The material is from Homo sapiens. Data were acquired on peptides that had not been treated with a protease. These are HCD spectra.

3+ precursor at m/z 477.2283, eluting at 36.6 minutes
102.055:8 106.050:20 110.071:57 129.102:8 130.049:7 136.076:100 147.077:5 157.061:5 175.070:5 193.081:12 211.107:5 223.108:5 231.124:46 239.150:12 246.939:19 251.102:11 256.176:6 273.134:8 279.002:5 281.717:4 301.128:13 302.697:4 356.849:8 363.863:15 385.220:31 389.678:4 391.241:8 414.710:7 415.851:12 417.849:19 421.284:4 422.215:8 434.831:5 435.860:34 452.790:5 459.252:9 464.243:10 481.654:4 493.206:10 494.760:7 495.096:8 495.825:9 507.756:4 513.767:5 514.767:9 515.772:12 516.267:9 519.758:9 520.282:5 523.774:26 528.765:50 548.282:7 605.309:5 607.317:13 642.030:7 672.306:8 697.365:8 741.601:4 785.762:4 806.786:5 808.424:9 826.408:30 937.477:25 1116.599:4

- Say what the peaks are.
  y1 +S = 106.050, y2 +S = 193.081, y4 +HY = 493.206, b1 +(+42.01)-S = 130.049, b3 +VR = 385.220, b4 +Y = 548.282, b8 = 937.477, y2-18 = 175.070, y7-17^2+ = 389.678, b2-18 = 211.107, b9-18^2+ = 528.765, a1 = 102.055, int. YS-28 = 223.108, int. YS = 251.102, int. VR = 256.176, int. HY-28 = 273.134, int. HY = 301.128, Imm-H = 110.071, Imm-Y = 136.076

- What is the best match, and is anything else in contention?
  * (+42.01)-SVRYSSSKHYSS: 99%

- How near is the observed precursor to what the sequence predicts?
  Theoretical m/z 477.2284; mass error -0.2 ppm.